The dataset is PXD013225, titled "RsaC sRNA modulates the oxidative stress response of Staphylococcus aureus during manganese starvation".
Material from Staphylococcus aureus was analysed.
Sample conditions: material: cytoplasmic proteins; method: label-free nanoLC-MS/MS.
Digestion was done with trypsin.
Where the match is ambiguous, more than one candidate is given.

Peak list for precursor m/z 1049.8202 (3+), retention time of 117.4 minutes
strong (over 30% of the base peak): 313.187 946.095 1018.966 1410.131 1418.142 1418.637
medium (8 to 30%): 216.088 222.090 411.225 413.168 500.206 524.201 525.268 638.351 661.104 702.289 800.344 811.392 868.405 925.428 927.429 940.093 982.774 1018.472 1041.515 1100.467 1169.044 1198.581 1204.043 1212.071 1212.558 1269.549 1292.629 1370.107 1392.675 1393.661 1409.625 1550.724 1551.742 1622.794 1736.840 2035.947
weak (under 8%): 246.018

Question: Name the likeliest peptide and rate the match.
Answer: LAQPGEESSNVWNNAGTGHSALC(cam)ELNYTK, high

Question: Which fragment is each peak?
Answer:
- 313.19: b3
- 411.23: y3
- 413.17: int PGEE
- 525.27: y4
- 638.35: y5
- 811.39: y15 2+
- 868.41: y16 2+
- 925.43: y17 2+
- 927.43: y7
- 1018.47: y18 2+
- 1018.97: b20 2+
- 1198.58: y10
- 1212.07: y22 2+
- 1392.68: y12
- 1409.63: y26-NH3 2+
- 1410.13: y26-NH3 2+ isotope
- 1418.14: y26 2+
- 1418.64: y26 2+ isotope
- 1550.72: y14
- 2035.95: y18

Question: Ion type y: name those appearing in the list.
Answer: y3, y4, y5, y7, y10, y12, y14, y15, y16, y17, y18, y22 and y26.

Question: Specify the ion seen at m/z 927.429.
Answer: The ion observed at m/z 927.429 is y7. It represents the last 7 residues (CELNYTK), charge 1+.